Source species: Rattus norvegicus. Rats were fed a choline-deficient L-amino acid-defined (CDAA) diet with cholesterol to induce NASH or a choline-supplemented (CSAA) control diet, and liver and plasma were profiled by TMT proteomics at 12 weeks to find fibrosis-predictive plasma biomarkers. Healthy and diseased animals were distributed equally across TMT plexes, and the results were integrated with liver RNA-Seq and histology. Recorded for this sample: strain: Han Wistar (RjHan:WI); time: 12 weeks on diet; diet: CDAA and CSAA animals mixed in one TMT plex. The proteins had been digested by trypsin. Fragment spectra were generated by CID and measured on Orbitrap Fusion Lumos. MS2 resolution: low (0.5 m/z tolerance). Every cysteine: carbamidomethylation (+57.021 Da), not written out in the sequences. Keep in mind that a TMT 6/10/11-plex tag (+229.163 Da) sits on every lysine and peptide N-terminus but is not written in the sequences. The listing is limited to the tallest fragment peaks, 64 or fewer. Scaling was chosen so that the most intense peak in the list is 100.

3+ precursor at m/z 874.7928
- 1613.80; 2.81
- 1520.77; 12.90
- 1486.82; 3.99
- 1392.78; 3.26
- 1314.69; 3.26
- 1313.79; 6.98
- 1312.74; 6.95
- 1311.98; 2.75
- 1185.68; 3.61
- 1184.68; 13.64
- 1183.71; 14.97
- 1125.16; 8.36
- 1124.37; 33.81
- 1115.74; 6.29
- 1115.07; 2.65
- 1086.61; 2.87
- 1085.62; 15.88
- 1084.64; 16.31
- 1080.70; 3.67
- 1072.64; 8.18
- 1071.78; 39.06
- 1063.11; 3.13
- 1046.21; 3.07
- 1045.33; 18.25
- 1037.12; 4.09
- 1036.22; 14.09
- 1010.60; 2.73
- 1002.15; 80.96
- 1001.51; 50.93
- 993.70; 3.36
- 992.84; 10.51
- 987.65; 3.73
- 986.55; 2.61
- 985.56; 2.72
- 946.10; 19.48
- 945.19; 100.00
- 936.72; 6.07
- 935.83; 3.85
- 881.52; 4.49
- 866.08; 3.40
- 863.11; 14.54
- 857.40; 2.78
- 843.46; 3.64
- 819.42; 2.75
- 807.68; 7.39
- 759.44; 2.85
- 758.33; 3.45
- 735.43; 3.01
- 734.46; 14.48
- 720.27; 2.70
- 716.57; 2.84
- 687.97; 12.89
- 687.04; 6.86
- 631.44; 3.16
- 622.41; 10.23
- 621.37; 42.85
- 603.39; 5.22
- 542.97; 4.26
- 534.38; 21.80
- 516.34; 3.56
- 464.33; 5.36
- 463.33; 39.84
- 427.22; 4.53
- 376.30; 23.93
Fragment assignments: y_1 +K = 376.30; y_2 +S = 463.33; y_3 +A = 534.38; y_4 +S = 621.37; y_5 +I = 734.46; y_6 +F = 881.52; y_13++ = 819.42; b_5 = 758.33; b_7 +IN = 985.56; b_8 +V = 1084.64; b_9 +V = 1183.71; b_10 +E = 1312.74; b_13 +GN[Deamidated]E = 1613.80; b_15++ +QF = 945.19; b_16++ +I = 1001.51; b_17++ +S = 1045.33; b_18++ +A = 1080.70; b_19++ +S = 1124.37; y_3-H2O = 516.34; y_4-H2O = 603.39; y_5-H2O = 716.57; y_12-H2O = 1520.77; b_17-H2O++ = 1036.22; b_18-H2O++ = 1071.78; b_19-H2O++ = 1115.07; a_6 = 843.46; y_2 isotope = 464.33; y_4 isotope = 622.41; y_5 isotope = 735.43; b_9 isotope = 1184.68; b_10 isotope = 1313.79
Potential peptides:
1. LGEDNINVVEGN[Deamidated]EQFISASK [moderate, 75%]
2. LGEDNINVVEGNEQ[Deamidated]FISASK [very low, 10%]
Localization is not certain.